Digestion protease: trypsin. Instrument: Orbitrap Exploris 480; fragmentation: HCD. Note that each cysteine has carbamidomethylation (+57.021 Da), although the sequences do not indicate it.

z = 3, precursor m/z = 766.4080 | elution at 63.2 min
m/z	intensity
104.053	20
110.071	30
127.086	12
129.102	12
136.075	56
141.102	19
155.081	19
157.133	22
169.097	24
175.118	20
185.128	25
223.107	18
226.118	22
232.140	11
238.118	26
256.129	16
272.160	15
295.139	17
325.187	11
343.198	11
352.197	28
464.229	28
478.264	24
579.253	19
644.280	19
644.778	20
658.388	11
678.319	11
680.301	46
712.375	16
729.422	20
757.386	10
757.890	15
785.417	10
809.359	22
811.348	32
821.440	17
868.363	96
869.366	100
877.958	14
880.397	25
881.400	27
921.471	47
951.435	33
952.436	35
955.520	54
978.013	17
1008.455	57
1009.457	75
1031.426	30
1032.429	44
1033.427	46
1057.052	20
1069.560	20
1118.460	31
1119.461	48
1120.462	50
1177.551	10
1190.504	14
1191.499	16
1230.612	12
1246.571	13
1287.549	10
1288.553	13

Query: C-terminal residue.
Arginine (R)

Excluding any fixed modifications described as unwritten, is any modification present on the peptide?
No modifications to list.

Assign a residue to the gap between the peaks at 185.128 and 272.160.
Gap of 87.032 observed, consistent with residue mass 87.032 for serine (S).

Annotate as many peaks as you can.
175.118 = y1, 658.388 = y5, 729.422 = y6, 955.520 = y8, 478.264 = y8^2+, 1069.560 = y9, 785.417 = y14^2+, 877.958 = y16^2+, 921.471 = y17^2+, 978.013 = y18^2+, 1057.052 = y20^2+, 185.128 = b2, 272.160 = b3, 343.198 = b4, 325.187 = b4-18, 157.133 = a2

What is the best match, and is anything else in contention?
1. LASALSNASGKEVNPEAIQLER	almost certain, 99%
Looks chimeric with: TLHPDNMAAGPASYGMTDTMGR/3 at m/z 765.34, with 232.140 = y2, 352.197 = b3, 464.229 = y4, 579.253 = y5, 678.319 = b6, 680.301 = y6, 809.359 = b7, 811.348 = y7, 868.363 = y8, 880.397 = b8, 951.435 = b9, 1008.455 = b10, 1031.426 = y9, 1118.460 = y10